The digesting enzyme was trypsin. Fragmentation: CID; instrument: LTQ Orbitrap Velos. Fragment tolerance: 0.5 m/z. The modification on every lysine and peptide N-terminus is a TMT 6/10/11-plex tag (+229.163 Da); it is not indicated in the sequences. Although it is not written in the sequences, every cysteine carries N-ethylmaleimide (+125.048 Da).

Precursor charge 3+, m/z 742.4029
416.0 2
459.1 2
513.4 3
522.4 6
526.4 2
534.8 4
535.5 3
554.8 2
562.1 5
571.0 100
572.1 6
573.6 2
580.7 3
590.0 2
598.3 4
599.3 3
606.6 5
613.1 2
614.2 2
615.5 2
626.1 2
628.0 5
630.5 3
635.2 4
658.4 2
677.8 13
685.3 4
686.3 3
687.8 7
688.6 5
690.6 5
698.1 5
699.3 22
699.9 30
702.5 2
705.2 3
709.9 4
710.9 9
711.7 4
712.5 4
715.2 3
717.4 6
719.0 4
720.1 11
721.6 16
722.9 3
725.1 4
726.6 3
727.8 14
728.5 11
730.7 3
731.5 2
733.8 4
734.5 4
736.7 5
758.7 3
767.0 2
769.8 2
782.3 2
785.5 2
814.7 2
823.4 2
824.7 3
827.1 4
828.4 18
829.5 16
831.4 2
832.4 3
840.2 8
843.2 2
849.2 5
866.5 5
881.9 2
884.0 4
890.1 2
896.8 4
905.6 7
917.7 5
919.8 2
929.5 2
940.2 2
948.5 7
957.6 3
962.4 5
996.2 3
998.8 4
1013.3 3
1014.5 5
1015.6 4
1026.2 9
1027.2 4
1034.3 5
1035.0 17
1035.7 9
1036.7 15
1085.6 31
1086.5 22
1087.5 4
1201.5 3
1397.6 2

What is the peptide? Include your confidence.
#1 TGARPQGGADAGEPTTLLQR (almost certain, 99%)

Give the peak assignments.
630.5 [y5+]; 828.4 [y7+]; 957.6 [y8+]; 1014.5 [y9+]; 1085.6 [y10+]; 459.1 [b3+]; 571.0 [b10++]; 1397.6 [b13+]; 699.3 [b13++]; 1026.2 [b19++]; 1015.6 [y9+ isotope]; 1086.5 [y10+ isotope]

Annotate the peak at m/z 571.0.
The peak at m/z 571.0 is assigned to b10++, which represents the first 10 residues (TGARPQGGAD), charge 2+.

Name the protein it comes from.
DNA-binding protein Rfx5 (Rfx5, Q9JL61), residues 13 to 32.